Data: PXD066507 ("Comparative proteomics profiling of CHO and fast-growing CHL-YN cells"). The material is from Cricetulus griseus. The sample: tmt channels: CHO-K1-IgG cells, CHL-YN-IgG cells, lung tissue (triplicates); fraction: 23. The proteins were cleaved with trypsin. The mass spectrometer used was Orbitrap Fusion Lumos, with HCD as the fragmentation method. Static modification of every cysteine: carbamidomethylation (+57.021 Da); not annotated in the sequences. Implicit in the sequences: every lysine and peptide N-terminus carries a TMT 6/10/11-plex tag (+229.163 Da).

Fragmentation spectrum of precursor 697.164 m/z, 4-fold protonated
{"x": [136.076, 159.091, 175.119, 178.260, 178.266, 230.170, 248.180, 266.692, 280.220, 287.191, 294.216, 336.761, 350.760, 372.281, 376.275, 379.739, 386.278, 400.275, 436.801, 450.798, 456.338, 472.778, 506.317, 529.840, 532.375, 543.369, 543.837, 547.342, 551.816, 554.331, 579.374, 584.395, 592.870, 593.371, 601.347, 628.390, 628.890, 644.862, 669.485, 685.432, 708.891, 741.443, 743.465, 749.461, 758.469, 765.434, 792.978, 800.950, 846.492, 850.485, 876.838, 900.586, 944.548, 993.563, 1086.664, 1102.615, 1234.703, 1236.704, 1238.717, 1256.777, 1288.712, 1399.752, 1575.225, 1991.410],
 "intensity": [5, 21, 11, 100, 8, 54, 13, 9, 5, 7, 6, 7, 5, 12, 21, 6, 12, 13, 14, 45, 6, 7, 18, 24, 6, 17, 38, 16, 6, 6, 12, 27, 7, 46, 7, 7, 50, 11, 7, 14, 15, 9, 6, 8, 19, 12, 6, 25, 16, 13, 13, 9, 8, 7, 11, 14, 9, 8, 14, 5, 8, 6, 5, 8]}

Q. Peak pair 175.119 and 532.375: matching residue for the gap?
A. Gap of 357.256 observed, consistent with residue mass 357.258 for lysine (K) with a TMT 6/10/11-plex tag.

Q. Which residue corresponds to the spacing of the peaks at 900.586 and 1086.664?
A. Observed 186.078, residue mass 186.079, matched to tryptophan (W).

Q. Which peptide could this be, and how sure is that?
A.
* KLAEWVAIQSVSAWPEKR [almost certain]

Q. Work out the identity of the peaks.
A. 159.091: imm W, 175.119: y1, 230.170: intact tag, 266.692: y2++, 294.216: b1++, 350.760: b2++, 379.739: y4++, 386.278: b3++, 450.798: b4++, 472.778: y5++, 532.375: y2, 543.837: b5++, 551.816: y7++, 593.371: b6++, 601.347: y8++, 628.890: b7++, 644.862: y9++, 685.432: b8++, 708.891: y10++, 741.443: y4-NH3, 749.461: b9++, 758.469: y4, 765.434: y11++, 792.978: b10++, 800.950: y12++, 850.485: y13++, 900.586: b4, 944.548: y5, 1086.664: b5, 1102.615: y7, 1256.777: b7, 1288.712: y9, 1399.752: y10-NH3

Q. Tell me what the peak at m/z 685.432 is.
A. The signal at m/z 685.432 is annotated b8++: the first 8 residues (KLAEWVAI), charge 2+.